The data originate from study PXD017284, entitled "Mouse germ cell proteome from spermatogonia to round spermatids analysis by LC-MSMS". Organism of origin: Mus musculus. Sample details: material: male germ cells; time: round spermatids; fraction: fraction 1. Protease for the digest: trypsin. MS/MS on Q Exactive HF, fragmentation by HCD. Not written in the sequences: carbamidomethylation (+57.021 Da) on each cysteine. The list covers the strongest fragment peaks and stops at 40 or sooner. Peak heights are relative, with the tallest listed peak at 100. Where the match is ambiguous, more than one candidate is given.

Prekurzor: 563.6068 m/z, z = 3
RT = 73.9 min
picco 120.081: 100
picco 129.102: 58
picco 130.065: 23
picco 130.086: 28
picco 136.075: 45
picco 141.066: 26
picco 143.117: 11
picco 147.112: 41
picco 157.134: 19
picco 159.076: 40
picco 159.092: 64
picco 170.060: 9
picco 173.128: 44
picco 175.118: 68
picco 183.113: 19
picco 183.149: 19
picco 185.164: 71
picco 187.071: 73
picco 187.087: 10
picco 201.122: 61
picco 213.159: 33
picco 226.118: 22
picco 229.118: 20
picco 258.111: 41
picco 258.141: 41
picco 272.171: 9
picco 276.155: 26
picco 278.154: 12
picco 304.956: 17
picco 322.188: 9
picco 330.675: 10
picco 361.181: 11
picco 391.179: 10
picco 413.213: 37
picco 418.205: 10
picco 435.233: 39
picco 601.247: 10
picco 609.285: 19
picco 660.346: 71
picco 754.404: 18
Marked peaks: y1 (175.118); y3 (435.233); y5 (660.346); y5++ (330.675); b2 (229.118); b5 (601.247); y3-NH3 (418.205); a2 (201.122); imm. Y (136.075)
Candidates, best first:
#1 DLDQELDSLPQPYR (confidence 0.90)
Modifications: none
Calculated monoisotopic mass: 1687.8053 Da
Share of listed intensity explained: 26%
Backbone bonds with an ion: 5 of 13
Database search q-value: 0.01
Species: Mus musculus
Neutral mass: 1687.799 Da
Residues whose order the peaks leave open: D1-L2, D3-E5, L6-L9, P10-Q11, P12-Y13